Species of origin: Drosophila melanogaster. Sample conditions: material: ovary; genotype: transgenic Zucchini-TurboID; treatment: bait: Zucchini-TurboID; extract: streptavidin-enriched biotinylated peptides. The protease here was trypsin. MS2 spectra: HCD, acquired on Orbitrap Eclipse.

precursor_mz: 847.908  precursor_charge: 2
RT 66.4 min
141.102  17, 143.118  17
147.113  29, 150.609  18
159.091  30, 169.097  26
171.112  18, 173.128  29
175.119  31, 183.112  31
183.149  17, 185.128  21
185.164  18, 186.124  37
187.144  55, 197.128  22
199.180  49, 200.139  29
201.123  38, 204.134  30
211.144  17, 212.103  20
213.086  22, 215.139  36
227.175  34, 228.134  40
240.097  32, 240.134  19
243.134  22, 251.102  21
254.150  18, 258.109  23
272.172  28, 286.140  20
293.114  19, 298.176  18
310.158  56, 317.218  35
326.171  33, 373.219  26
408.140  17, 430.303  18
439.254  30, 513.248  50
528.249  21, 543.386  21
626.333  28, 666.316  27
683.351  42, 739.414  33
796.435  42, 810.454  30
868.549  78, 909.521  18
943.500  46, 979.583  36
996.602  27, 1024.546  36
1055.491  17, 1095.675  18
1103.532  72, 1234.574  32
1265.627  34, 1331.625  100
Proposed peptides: {"ISYPMC[Carbamidomethyl]FIFYTPR": "near certain, 99%"}
Formula: C81H115N17O19S2 | Protein match: Glia maturation factor (GMF, Q9VJL6) | Protein positions: 81-93 | Organism: Drosophila melanogaster | Precursor neutral mass: 1693.801 Da
Ions assigned:
a2+: 173.128
y1+: 175.119
b2-H2O+: 183.112
b2+: 201.123
y2+: 272.172
y3+: 373.219
y10++: 666.316
y5+: 683.351
y6+: 796.435
y7+: 943.500
y8+: 1103.532
y9+: 1234.574
y10+: 1331.625